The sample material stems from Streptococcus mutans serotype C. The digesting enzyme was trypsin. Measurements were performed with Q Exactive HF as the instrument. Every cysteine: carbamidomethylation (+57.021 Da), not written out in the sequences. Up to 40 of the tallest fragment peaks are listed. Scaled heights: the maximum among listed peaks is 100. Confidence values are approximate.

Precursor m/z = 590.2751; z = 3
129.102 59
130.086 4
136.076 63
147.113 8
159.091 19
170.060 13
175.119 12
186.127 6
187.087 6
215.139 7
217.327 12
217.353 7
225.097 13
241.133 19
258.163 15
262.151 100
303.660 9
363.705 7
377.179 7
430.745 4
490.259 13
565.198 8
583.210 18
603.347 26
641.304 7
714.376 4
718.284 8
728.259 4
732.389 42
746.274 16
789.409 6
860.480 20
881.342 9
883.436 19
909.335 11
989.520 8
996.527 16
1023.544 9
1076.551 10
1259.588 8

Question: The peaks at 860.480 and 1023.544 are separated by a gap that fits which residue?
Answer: The spacing of 163.064 matches tyrosine (Y), whose residue mass is 163.063.

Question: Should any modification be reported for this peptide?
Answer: Modifications to report: none.

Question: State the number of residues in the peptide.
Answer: 14 residues long.

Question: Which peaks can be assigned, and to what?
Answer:
175.119 → y1
262.151 → y2
377.179 → y3
490.259 → y4
603.347 → y5
732.389 → y6
860.480 → y7
430.745 → y7 2+
1023.544 → y8
225.097 → b2
583.210 → b5
746.274 → b6
909.335 → b7
714.376 → y6-H2O
565.198 → b5-H2O
728.259 → b6-H2O
881.342 → a7
136.076 → imm(Y)

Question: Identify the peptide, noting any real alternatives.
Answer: HSQDDYYKELIDSR
Reliability: almost certain

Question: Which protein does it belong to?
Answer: Aspartate carbamoyltransferase catalytic subunit (pyrB, Q8DUP5), residues 110 to 123.

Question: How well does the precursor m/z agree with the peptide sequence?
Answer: Expected m/z 590.2761; deviation -1.6 ppm.

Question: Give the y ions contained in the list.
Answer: y1, y2, y3, y4, y5, y6, y7 and y8.

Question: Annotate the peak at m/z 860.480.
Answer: m/z 860.480 is y7: the last 7 residues (KELIDSR), charge 1+.